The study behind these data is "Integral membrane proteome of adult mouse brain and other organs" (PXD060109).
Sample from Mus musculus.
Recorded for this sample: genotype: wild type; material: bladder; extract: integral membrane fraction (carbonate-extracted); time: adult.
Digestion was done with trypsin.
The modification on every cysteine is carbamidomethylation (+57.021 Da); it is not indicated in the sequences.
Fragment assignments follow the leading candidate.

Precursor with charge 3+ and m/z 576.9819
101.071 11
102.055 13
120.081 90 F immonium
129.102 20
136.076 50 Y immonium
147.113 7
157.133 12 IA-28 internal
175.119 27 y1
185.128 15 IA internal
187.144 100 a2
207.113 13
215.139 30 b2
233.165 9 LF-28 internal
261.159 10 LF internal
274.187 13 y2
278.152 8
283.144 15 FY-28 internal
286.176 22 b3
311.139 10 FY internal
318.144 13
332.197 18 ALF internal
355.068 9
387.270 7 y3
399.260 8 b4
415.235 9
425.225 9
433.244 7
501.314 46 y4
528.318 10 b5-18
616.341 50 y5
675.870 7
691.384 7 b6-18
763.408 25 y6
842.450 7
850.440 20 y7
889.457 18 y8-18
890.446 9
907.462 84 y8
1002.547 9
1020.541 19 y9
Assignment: TIALFYLGSFDNIVR - firm
Chemical formula: C82H125N19O22; Calculated mass: 1727.9247 Da; Precursor error: -0.5 ppm; Matched intensity: 83%; Bonds covered: 12 of 14; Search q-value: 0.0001; Source protein: 3-ketodihydrosphingosine reductase (Kdsr, Q6GV12); Protein positions: 302-316; Organism: Mus musculus; Neutral mass: 1727.924 Da